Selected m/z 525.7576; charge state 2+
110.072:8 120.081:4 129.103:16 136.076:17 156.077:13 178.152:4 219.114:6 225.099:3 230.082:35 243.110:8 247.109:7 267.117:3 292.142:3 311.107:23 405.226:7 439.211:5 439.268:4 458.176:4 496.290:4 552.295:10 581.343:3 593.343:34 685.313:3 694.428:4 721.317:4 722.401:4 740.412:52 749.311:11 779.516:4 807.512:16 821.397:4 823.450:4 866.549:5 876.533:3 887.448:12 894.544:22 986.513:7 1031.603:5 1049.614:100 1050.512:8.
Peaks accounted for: 439.268 -> y4, 496.290 -> y5, 593.343 -> y6, 740.412 -> y7, 887.448 -> y8, 311.107 -> b2, 458.176 -> b3, 749.311 -> b6, 823.450 -> y8-CH4SO, 247.109 -> b2-CH4SO, 685.313 -> b6-CH4SO, 721.317 -> a6, 1050.512 -> prec, 292.142 -> internal-PGH, 405.226 -> internal-PGHL, 439.211 -> internal-FPGH, 110.072 -> imm(H), 120.081 -> imm(F), 136.076 -> imm(Y)
Peptide call: YM[+15.9949]FPGHLGL, 99%
Formula: C50H71N11O12S; Monoisotopic mass: 1049.5004 Da; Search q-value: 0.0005; Protein: Putative protein MSS51 homolog, mitochondrial (MSS51, Q4VC12); Order taken from the database: L7-L9

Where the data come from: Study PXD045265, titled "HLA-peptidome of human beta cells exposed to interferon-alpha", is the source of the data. Organism of origin: Homo sapiens. Sample conditions: strain: ECN90 beta-cell line; material: pancreatic beta cells; treatment: interferon-alpha; fraction: even HPLC fractions pool. No protease was added before measurement. Instrument: Q Exactive HF.